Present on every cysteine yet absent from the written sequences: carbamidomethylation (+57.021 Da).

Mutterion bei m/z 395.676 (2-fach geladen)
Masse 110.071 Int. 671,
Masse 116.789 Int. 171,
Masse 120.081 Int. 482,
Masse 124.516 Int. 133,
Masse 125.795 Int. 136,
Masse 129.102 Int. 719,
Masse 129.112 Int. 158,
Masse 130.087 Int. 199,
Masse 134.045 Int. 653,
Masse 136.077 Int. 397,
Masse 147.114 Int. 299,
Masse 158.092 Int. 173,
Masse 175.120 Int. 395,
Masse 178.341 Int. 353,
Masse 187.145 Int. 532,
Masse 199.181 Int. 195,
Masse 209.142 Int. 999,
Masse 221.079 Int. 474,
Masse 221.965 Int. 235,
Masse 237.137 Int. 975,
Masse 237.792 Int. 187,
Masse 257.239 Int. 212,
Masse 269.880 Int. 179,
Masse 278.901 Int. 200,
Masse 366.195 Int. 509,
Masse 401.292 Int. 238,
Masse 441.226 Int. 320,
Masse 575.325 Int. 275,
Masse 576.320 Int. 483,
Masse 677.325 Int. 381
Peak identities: 209.14 = a2+ | 237.14 = b2+ | 110.07 = imm. H | 134.05 = y1+ | 366.20 = b3-H2O+ | 120.08 = imm. F | 221.08 = y2+ | 441.23 = b4+
Proposed peptide: HVFGESD (90%)
Calculated mass: 789.3293 Da
Matched intensity: 45%
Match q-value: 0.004
Neutral mass: 789.337 Da
Termini: one end was not made by the enzyme

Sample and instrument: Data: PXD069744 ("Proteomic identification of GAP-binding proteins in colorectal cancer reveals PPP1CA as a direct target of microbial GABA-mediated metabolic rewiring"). The specimen is from Homo sapiens. Proteins were cut into peptides with trypsin. Mass spectrometer: Orbitrap Fusion Lumos. Fragmentation method: HCD.